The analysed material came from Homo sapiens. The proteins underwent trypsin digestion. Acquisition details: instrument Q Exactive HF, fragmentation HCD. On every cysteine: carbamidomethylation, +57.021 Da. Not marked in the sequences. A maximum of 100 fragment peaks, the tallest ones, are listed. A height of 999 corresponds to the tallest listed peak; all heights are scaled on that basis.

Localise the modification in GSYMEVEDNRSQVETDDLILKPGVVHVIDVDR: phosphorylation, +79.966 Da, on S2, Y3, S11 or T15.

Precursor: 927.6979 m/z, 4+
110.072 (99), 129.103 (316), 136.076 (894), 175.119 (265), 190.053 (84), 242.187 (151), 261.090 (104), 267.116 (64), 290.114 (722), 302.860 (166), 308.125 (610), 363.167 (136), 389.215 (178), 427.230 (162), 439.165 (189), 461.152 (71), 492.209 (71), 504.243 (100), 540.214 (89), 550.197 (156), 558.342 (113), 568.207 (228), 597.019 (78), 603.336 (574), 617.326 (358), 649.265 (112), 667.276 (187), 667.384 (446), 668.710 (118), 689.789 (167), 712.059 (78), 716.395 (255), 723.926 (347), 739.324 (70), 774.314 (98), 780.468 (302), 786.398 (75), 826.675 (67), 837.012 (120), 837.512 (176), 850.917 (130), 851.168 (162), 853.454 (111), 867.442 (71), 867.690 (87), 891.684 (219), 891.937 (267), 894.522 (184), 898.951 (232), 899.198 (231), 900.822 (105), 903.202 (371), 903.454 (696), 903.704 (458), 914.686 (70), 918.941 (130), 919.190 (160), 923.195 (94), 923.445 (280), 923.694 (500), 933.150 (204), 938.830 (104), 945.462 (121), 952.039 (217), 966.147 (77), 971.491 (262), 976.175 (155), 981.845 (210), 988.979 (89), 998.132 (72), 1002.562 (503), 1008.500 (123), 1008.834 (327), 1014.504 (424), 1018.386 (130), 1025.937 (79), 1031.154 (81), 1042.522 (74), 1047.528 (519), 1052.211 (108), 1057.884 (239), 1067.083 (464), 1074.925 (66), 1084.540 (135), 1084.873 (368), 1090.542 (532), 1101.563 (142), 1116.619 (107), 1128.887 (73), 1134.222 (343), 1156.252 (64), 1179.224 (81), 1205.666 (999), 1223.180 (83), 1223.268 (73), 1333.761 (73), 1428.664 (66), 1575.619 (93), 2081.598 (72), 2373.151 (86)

The assignment to S11 agrees with y18^3 at 668.710, y18^2 at 1002.562 and y19^2 at 1067.083, while the assignment to T15 does not. b3 at 308.125, y27^3 at 1047.528 and y28^3 at 1090.542 can be explained by S11 but not by Y3. The signal assigned to b3 at 308.125, y27^3 at 1047.528 and y28^3 at 1090.542 is compatible with S11 and not with S2. The peptide is GSYMEVEDNRS[Phospho]QVETDDLILKPGVVHVIDVDR, with the modification on S11.

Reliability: 99%
Peaks accounted for: imm(H) (110.07) | imm(Y) (136.08) | y1 (175.12) | LK internal (242.19) | ME internal (261.09) | b3-H2O (290.11) | b3 (308.13) | y3 (389.22) | y7^2 (427.23) | b4 (439.17) | ETDD internal (461.15) | y4 (504.24) | a5 (540.21) | b5-H2O (550.20) | y15^3 (558.34) | b5 (568.21) | y11^2 (603.34) | y5 (617.33) | b6-H2O (649.27) | b6 (667.28) | y12^2 (667.38) | y18^3 (668.71) | b12-H3PO4^2 (689.79) | y6 (716.40) | y13^2 (723.93) | b13-H3PO4^2 (739.32) | y14^2 (780.47) | y15^2 (837.01) | y15^2 13C (837.51) | y29^4 (850.92) | y29^4 13C (851.17) | y7 (853.45) | y30^4 (891.68) | y30^4 13C (891.94) | y16^2 (894.52) | precursor-H3PO4^4 (903.20) | precursor-H3PO4^4 13C (903.45) | precursor-H3PO4^4 13C2 (903.70) | precursor-H2O^4 (923.20) | precursor-NH3^4 (923.45) | precursor-NH3^4 13C (923.69) | y24^3 (933.15) | y17^2 (952.04) | y25^3 (971.49) | b26^3 (998.13) | y18^2 (1002.56) | y26^3 (1014.50) | b17^2 (1018.39) | b18-H3PO4^2 (1025.94) | b27^3 (1031.15) | y27^3 (1047.53) | y19^2 (1067.08) | b18^2 (1074.93) | y28^3 (1090.54) | y20^2 (1116.62) | y29^3 (1134.22) | y11 (1205.67) | y12 (1333.76) | b13 (1575.62)